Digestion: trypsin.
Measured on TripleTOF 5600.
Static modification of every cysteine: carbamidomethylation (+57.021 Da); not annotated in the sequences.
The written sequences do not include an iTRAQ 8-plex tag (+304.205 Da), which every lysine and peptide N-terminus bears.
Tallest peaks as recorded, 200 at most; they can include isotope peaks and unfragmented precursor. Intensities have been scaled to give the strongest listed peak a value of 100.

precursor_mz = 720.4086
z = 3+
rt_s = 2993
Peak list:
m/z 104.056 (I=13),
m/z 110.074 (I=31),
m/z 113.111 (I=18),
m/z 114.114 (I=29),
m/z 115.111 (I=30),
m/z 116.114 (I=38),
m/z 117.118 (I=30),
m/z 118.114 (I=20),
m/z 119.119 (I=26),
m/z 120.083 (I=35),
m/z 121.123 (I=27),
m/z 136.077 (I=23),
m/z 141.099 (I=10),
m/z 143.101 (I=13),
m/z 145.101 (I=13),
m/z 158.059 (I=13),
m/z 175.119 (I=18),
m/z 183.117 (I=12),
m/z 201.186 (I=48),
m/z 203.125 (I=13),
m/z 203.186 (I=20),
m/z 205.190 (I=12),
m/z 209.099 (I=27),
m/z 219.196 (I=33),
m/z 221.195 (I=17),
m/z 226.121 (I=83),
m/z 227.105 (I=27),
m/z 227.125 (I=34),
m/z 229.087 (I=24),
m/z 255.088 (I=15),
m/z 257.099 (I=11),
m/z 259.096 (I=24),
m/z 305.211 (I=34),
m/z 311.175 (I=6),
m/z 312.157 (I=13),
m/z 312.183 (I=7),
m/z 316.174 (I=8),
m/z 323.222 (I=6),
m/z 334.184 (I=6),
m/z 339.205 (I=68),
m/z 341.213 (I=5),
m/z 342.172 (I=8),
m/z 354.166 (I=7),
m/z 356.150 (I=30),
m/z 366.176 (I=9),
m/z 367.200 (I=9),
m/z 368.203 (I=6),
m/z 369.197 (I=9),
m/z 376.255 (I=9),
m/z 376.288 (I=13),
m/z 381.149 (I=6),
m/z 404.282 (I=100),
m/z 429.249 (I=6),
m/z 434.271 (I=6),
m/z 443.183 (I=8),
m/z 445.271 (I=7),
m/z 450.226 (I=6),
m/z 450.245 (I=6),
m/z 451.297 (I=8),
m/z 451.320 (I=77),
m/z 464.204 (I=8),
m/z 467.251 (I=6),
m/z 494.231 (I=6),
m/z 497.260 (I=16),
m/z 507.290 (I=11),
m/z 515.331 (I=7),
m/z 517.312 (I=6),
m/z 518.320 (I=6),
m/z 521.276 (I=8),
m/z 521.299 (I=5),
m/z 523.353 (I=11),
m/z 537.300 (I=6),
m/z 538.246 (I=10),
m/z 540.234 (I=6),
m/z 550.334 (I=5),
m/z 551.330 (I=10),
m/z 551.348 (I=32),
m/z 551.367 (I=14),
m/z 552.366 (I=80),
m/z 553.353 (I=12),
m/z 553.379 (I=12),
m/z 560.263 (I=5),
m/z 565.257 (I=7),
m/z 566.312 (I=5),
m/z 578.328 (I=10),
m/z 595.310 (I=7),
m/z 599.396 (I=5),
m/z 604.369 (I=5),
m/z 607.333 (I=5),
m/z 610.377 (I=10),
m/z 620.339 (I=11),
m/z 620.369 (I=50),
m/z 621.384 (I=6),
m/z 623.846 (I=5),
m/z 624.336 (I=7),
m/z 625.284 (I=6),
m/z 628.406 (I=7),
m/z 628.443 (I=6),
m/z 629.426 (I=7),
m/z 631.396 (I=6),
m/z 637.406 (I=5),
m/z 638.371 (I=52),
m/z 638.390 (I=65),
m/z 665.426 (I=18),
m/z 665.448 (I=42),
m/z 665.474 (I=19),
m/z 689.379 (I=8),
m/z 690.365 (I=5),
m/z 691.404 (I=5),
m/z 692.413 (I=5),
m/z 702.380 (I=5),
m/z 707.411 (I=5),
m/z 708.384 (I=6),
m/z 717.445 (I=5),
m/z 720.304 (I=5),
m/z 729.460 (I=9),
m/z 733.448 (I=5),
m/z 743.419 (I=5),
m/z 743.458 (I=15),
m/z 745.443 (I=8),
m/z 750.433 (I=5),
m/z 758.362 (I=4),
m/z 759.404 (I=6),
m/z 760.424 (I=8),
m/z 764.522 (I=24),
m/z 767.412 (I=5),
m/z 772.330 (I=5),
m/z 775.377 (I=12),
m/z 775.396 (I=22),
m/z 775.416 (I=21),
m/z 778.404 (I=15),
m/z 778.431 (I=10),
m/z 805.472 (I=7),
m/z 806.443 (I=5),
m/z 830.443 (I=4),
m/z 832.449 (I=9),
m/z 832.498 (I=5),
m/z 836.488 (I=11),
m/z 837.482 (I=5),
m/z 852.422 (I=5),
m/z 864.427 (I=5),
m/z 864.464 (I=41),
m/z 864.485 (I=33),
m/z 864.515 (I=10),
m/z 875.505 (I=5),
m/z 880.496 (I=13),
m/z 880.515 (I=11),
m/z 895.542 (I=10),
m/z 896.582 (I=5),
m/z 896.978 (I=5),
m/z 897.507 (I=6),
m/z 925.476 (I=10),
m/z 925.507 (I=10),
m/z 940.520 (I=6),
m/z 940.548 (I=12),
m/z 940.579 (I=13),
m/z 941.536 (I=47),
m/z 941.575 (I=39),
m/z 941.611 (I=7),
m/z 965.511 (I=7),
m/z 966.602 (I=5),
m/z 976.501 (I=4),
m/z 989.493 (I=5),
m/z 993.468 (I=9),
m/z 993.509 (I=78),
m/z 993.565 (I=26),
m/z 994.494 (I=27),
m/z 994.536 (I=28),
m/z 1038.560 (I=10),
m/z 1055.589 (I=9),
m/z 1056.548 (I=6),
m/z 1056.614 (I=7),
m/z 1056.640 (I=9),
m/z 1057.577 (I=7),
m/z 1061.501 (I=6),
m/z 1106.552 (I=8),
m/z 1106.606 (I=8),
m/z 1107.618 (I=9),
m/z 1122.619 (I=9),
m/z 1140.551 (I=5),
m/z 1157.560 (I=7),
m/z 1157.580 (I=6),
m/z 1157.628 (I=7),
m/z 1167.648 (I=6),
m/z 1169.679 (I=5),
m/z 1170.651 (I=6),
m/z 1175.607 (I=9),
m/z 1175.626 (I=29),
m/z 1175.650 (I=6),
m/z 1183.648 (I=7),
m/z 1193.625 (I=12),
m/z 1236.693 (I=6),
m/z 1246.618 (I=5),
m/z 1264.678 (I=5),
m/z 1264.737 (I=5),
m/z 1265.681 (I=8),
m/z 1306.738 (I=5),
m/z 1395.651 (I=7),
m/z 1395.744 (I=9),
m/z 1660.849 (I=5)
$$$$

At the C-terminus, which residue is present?
That is lysine (K).

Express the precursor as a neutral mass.
By the relation M = (m/z − 1.00728) × 3, M is 2158.204 Da.

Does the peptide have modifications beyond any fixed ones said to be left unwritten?
No modification to report.

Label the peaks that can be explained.
b1 = 404.282 | y2 = 552.366 | b6 = 993.509 | y1 = 451.320 | b3 = 638.390 | b3-H2O = 620.369 | y3 = 665.448 | reporter ion = 116.114 | tag ion = 305.211 | b5 = 864.485 | b2 = 551.348 | reporter ion = 115.111 | reporter ion = 117.118 | reporter ion = 114.114 | b8-H2O = 1175.626 | reporter ion = 119.119 | y4 = 764.522 | reporter ion = 118.114 | reporter ion = 113.111 | immonium M = 104.056 | a1 = 376.288 | b8 = 1193.625 | a2 = 523.353 | a5 = 836.488 | a3 = 610.377 | y5 = 895.542 | b7 13C = 1107.618 | b7 = 1106.606 | y6 = 966.602 | b9 = 1264.678

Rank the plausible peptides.
VFSPEEISAMVLTK (very high)

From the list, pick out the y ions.
y1, y2, y3, y4, y5 and y6.